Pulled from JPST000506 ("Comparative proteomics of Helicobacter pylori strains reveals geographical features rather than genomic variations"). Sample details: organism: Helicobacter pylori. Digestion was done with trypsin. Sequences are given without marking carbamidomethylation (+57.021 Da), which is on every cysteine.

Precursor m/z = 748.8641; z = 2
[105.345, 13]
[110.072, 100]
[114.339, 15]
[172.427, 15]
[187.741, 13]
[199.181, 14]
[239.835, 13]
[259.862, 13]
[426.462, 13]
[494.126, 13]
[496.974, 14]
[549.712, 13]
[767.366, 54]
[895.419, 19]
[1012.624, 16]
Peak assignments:
- 767.366: y7
- 895.419: y8
- 199.181: a2
Peptide call: ILNNM[Oxidation]QTTTSMAR
ID confidence: weak, 60%
Observed mass: 1495.714 Da